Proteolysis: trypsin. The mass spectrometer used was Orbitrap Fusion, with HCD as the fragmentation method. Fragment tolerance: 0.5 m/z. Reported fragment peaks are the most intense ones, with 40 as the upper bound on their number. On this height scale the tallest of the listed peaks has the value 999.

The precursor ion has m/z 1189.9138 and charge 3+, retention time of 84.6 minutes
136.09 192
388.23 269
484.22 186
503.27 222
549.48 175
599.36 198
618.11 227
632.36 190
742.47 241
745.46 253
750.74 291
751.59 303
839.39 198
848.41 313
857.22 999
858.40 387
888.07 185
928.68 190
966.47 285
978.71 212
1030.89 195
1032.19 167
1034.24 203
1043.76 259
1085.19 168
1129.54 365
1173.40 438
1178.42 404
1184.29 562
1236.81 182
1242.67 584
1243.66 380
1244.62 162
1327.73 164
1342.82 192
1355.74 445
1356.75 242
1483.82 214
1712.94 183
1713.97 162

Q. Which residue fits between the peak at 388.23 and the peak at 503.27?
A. The difference is 115.04, which corresponds to aspartate (D), residue mass 115.03.

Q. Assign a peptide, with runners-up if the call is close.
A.
1. SYIDRDSEYLLQENEPDGTLDQKLLEDLQK (prob. 0.99)

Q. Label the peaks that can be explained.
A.
- 136.09: immonium Y
- 388.23: y3
- 503.27: y4
- 632.36: y5
- 742.47: b12²⁺
- 745.46: y6
- 857.22: y15²⁺
- 928.68: b15²⁺
- 966.47: b8
- 978.71: y17²⁺ or y25³⁺
- 1030.89: y26³⁺
- 1034.24: y18-H2O²⁺ or b17²⁺
- 1129.54: b9
- 1184.29: precursor-H2O³⁺
- 1242.67: b10
- 1243.66: b10 M+1
- 1327.73: a11
- 1342.82: y11
- 1355.74: b11 or b23²⁺
- 1483.82: b12 or y13-NH3
- 1712.94: y15
- 1713.97: y15 M+1

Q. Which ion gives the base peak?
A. The ion observed at m/z 857.22 is y15²⁺. It represents the last 15 residues (PDGTLDQKLLEDLQK), charge 2+.